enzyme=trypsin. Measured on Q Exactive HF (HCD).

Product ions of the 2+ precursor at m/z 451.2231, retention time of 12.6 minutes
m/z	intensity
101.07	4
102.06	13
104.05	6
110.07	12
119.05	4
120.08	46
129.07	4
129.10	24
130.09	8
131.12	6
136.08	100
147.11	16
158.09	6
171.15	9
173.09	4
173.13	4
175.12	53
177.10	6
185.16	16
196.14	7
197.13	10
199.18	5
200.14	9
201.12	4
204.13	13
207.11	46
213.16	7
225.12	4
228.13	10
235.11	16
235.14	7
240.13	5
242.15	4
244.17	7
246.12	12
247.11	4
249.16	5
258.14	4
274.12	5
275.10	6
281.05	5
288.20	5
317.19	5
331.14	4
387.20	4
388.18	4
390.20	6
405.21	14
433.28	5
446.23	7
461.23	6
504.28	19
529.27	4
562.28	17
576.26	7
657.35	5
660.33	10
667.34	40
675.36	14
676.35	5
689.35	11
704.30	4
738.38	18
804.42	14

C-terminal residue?
That is arginine (R).

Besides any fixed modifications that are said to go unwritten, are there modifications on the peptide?
No.

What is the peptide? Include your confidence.
YAYVTER [99%]

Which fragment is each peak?
175.12 → y1
405.21 → y3
504.28 → y4
667.34 → y5
738.38 → y6
235.11 → b2
158.09 → y1-NH3
387.20 → y3-H2O
388.18 → y3-NH3
207.11 → a2
173.13 → int VT-CO
201.12 → int VT
102.06 → E immonium
136.08 → Y immonium